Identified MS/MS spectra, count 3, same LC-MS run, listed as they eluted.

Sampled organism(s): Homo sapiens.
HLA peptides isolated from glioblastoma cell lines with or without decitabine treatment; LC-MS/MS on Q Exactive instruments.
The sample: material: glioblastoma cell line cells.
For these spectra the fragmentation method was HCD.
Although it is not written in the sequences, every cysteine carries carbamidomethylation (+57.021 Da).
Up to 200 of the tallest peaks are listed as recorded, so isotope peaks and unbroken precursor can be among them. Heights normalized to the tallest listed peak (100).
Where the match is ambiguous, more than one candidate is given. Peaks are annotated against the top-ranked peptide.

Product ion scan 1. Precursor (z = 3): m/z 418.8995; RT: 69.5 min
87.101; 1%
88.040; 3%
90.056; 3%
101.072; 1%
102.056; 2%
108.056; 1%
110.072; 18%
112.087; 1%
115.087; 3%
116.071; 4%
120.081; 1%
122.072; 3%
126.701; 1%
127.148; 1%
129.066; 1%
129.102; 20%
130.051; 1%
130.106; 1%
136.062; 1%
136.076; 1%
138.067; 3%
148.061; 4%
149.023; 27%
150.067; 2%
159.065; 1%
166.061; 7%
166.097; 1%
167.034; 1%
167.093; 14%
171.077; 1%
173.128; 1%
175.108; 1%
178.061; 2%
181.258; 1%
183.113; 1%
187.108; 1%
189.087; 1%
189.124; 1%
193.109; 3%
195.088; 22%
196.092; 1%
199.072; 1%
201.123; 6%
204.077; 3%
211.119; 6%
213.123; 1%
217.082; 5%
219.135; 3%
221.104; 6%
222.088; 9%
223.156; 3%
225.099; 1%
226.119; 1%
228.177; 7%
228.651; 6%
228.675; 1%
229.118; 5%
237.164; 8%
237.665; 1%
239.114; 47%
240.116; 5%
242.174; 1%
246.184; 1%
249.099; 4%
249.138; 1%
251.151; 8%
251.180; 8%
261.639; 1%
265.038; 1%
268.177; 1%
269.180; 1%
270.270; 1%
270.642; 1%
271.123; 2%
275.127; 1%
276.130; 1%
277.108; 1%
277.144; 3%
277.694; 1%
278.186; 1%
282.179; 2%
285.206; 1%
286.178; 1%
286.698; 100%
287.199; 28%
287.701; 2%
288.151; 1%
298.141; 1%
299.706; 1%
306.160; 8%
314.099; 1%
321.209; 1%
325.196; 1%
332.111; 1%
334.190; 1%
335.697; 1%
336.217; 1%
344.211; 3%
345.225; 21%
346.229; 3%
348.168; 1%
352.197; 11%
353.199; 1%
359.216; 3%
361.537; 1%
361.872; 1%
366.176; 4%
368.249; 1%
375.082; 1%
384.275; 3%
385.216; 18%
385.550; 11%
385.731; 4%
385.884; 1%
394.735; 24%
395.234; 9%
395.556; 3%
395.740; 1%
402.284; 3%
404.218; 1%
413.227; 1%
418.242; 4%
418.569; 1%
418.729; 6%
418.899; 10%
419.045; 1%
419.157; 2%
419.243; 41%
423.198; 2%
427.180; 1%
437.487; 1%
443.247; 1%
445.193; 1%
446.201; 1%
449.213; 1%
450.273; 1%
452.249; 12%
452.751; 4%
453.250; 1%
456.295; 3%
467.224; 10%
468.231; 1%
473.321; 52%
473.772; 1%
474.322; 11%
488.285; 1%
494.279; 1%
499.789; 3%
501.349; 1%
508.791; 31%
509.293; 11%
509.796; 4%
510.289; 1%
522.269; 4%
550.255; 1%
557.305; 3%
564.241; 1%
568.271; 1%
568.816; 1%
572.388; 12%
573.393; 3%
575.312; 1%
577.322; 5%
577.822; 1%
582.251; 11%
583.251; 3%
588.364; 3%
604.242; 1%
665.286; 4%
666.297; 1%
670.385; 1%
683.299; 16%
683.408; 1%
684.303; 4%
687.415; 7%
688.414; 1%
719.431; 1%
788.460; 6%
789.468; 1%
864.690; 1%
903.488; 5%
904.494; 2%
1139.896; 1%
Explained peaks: [(88.04, "Imm-D"), (90.06, "y1"), (110.07, "Imm-H"), (112.09, "Imm-R-NH3"), (189.09, "internal DT-CO"), (189.12, "y2"), (199.07, "internal DT-H2O"), (201.12, "internal LD-CO"), (211.12, "a2"), (217.08, "internal DT"), (221.10, "b2-H2O"), (223.16, "internal HL-CO"), (228.65, "y4-NH3^2"), (229.12, "internal LD"), (237.16, "y4^2"), (237.67, "y4^2 M+1"), (239.11, "b2"), (240.12, "b2 M+1"), (251.15, "internal HL"), (278.19, "y5-NH3^2"), (285.21, "internal KR"), (286.70, "y5^2"), (287.20, "y5^2 M+1"), (287.70, "y5^2 M+2"), (314.10, "internal DTD-H2O"), (332.11, "internal DTD"), (334.19, "b3-H2O"), (335.70, "y6-NH3^2"), (344.21, "y6^2"), (345.23, "y3"), (346.23, "y3 M+1"), (352.20, "b3"), (353.20, "b3 M+1"), (366.18, "internal HLD"), (384.28, "internal VKR"), (385.22, "y10^3"), (385.55, "y10^3 M+1"), (385.73, "y7-H2O^2"), (385.88, "y10^3 M+2"), (394.74, "y7^2"), (395.23, "y7^2 M+1"), (413.23, "parent-NH3^3"), (418.90, "parent^3"), (443.25, "y8-H2O^2"), (445.19, "internal LDTD"), (449.21, "b4-H2O"), (452.25, "y8^2"), (452.75, "y8^2 M+1"), (453.25, "y8^2 M+2"), (456.30, "y4-NH3"), (467.22, "b4"), (468.23, "b4 M+1"), (473.32, "y4"), (474.32, "y4 M+1"), (499.79, "y9-H2O^2"), (508.79, "y9^2"), (509.29, "y9^2 M+1"), (509.80, "y9^2 M+2"), (568.27, "b5"), (572.39, "y5"), (573.39, "y5 M+1"), (577.32, "y10^2"), (577.82, "y10^2 M+1"), (665.29, "b6-H2O"), (670.39, "y6-NH3"), (683.30, "b6"), (684.30, "b6 M+1"), (687.42, "y6"), (688.41, "y6 M+1"), (788.46, "y7"), (789.47, "y7 M+1"), (903.49, "y8"), (904.49, "y8 M+1")]
Candidate peptides: {"THLDTDVKRVA": "99%"}
PTMs: none | Protein: Chaperone Ric-8A (RIC8A, Q9NPQ8) | Location: 382-392

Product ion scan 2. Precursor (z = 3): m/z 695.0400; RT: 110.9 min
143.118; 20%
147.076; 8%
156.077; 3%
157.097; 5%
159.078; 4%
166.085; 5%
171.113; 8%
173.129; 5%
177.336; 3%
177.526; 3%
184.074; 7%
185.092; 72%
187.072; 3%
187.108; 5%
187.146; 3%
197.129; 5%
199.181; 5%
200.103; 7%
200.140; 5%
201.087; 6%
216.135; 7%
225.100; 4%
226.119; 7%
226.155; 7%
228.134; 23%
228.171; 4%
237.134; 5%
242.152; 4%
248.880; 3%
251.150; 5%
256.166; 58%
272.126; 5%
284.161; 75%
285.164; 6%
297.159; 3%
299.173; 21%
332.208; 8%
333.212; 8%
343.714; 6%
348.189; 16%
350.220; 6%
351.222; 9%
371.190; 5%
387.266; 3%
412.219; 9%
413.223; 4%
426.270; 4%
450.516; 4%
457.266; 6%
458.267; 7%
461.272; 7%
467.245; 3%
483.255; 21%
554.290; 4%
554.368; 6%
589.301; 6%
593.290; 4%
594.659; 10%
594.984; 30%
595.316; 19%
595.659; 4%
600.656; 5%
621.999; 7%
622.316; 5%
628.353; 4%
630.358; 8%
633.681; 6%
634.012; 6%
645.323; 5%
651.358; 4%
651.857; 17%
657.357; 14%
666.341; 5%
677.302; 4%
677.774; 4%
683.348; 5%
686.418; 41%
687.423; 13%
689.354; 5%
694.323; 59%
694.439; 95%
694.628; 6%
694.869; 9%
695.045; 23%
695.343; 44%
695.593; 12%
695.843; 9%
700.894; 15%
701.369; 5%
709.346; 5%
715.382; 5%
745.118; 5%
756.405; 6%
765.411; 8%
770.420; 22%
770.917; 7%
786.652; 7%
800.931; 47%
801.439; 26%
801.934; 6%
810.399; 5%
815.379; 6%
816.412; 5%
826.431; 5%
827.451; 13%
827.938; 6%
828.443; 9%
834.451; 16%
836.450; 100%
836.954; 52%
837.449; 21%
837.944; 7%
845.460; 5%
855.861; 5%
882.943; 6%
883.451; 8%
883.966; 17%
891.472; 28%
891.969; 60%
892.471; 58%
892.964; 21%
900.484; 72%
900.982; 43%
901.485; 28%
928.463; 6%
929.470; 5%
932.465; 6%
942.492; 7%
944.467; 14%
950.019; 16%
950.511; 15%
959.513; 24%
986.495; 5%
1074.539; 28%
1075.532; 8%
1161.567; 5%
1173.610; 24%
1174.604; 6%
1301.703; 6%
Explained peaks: [(143.12, "internal AV-CO"), (157.10, "a2"), (166.09, "y3-NH3^2"), (171.11, "internal AV"), (185.09, "b2"), (200.10, "internal QA"), (200.14, "internal VQ-CO"), (201.09, "internal AE"), (216.14, "internal SK"), (226.16, "internal PK"), (228.13, "internal VQ"), (228.17, "internal VK"), (256.17, "a3"), (272.13, "internal AAE"), (284.16, "b3"), (285.16, "b3 M+1"), (299.17, "internal AVQ"), (343.71, "y6^2"), (348.19, "y3"), (371.19, "internal AAEV"), (412.22, "b4"), (413.22, "b4 M+1"), (426.27, "internal PKLS"), (461.27, "y4"), (483.26, "b5"), (554.29, "b6"), (554.37, "internal PKLSK"), (600.66, "y17^3"), (633.68, "y18^3"), (634.01, "y18^3 M+1"), (651.36, "y12^2"), (657.36, "y19^3"), (683.35, "b7"), (686.42, "y6"), (687.42, "y6 M+1"), (689.35, "parent-NH3^3"), (695.05, "parent^3"), (700.89, "y13^2"), (756.41, "y14-H2O^2"), (765.41, "y14^2"), (800.93, "y15^2"), (801.44, "y15^2 M+1"), (801.93, "y15^2 M+2"), (827.45, "y16-H2O^2"), (827.94, "y16-NH3^2"), (828.44, "y16-NH3^2 M+1"), (836.45, "y16^2"), (836.95, "y16^2 M+1"), (837.45, "y16^2 M+2"), (837.94, "y16^2 M+3"), (891.47, "y17-H2O^2"), (891.97, "y17-NH3^2"), (892.47, "y17-NH3^2 M+1"), (892.96, "y17-NH3^2 M+2"), (900.48, "y17^2"), (900.98, "y17^2 M+1"), (901.49, "y17^2 M+2"), (942.49, "y9-NH3"), (950.02, "y18^2"), (959.51, "y9"), (1074.54, "y10"), (1173.61, "y11"), (1174.60, "y11 M+1"), (1301.70, "y12")]
Candidate peptides: {"[+42.0106]-AAVQAAEVKVDGSEPKLSKN": "99%"}
PTMs: acetylation on the N-terminus | Protein: Lysine--tRNA ligase (KARS1, Q15046) | Location: 2-21

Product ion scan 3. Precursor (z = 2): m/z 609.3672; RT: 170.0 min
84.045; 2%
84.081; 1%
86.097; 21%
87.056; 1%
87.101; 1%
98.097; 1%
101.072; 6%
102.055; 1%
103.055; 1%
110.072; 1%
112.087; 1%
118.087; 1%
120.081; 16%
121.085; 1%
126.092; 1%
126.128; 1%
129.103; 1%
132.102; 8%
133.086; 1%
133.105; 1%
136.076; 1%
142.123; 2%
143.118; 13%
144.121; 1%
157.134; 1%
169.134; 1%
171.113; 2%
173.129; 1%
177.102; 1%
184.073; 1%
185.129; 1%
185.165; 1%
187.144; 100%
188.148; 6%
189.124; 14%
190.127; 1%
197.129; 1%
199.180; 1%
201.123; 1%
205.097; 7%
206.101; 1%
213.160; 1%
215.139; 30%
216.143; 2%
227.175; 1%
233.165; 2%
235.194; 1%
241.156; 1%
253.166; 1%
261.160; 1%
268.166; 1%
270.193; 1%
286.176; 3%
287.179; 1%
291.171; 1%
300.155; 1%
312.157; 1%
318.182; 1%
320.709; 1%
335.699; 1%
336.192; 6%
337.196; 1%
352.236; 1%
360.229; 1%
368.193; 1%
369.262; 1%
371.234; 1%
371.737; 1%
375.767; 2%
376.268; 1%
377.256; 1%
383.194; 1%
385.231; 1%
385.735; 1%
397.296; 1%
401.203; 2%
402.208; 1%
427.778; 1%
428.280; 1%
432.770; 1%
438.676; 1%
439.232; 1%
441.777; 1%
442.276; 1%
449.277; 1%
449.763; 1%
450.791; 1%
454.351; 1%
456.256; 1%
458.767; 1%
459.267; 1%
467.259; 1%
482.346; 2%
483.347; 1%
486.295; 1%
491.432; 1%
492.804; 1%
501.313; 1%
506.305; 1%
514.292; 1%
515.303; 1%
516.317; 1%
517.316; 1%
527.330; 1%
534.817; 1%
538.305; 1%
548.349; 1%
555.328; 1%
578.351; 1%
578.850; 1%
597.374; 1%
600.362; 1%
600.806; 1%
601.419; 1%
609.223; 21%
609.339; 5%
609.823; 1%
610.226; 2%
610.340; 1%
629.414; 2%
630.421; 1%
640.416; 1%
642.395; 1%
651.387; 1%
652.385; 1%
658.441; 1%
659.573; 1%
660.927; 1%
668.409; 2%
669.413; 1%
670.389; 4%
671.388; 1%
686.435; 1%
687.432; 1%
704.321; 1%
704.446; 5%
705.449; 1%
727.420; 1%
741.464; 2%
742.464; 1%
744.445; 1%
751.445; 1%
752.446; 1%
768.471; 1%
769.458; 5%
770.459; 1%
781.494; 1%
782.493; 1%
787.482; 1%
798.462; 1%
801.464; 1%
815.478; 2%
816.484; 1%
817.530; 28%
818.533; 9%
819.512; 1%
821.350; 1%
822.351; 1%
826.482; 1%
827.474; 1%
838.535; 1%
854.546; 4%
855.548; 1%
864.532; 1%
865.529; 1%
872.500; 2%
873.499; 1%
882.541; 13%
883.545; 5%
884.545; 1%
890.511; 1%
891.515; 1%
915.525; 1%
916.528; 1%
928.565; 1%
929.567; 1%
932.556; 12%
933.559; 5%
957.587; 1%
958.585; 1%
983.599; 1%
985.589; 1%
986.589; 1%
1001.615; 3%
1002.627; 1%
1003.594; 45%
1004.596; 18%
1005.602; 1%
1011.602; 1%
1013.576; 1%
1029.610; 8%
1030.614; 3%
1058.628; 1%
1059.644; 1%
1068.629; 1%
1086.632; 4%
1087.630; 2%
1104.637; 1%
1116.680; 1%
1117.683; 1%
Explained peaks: [(86.10, "Imm-L/I"), (87.10, "Imm-L/I M+1"), (112.09, "Imm-R-NH3"), (120.08, "Imm-F"), (121.09, "Imm-F M+1"), (132.10, "y1"), (133.11, "y1 M+1"), (157.13, "internal LA-CO"), (171.11, "y2-H2O"), (177.10, "internal FG-CO"), (185.13, "internal LA"), (185.17, "internal VL-CO"), (187.14, "a2"), (188.15, "a2 M+1"), (189.12, "y2"), (190.13, "y2 M+1"), (197.13, "b2-H2O"), (205.10, "internal FG"), (206.10, "internal FG M+1"), (213.16, "internal VL"), (215.14, "b2"), (216.14, "b2 M+1"), (233.17, "internal LF-CO"), (261.16, "internal LF"), (268.17, "b3-H2O"), (270.19, "internal LR"), (286.18, "b3"), (287.18, "b3 M+1"), (300.16, "internal LAD"), (318.18, "y3-H2O"), (335.70, "b6^2"), (336.19, "y3"), (337.20, "y3 M+1"), (360.23, "internal VLF"), (369.26, "internal LRV"), (383.19, "b4-H2O"), (385.23, "b7^2"), (385.74, "b7^2 M+1"), (401.20, "b4"), (402.21, "b4 M+1"), (432.77, "b8-H2O^2"), (441.78, "b8^2"), (442.28, "b8^2 M+1"), (449.28, "y4"), (456.26, "internal ADLR"), (482.35, "internal LRVL"), (483.35, "internal LRVL M+1"), (486.30, "a5"), (506.31, "b9-H2O^2"), (514.29, "b5"), (534.82, "b10-H2O^2"), (548.35, "y5"), (600.36, "parent-H2O^2"), (642.40, "a6"), (670.39, "b6"), (671.39, "b6 M+1"), (704.45, "y6"), (705.45, "y6 M+1"), (741.46, "a7"), (742.46, "a7 M+1"), (751.45, "b7-H2O"), (752.45, "b7-H2O M+1"), (769.46, "b7"), (770.46, "b7 M+1"), (817.53, "y7"), (818.53, "y7 M+1"), (854.55, "a8"), (855.55, "a8 M+1"), (864.53, "b8-H2O"), (865.53, "b8-H2O M+1"), (882.54, "b8"), (883.55, "b8 M+1"), (884.55, "b8 M+2"), (915.53, "y8-NH3"), (932.56, "y8"), (933.56, "y8 M+1"), (985.59, "y9-H2O"), (986.59, "y9-H2O M+1"), (1001.62, "a9"), (1002.63, "a9 M+1"), (1003.59, "y9"), (1004.60, "y9 M+1"), (1005.60, "y9 M+2"), (1011.60, "b9-H2O"), (1029.61, "b9"), (1030.61, "b9 M+1"), (1068.63, "b10-H2O"), (1086.63, "b10"), (1087.63, "b10 M+1"), (1116.68, "y10"), (1117.68, "y10 M+1")]
Candidate peptides: {"TLADLRVLFGI": "99%"}
PTMs: none | Protein: Transcription termination factor 2 (TTF2, Q9UNY4) | Location: 1152-1162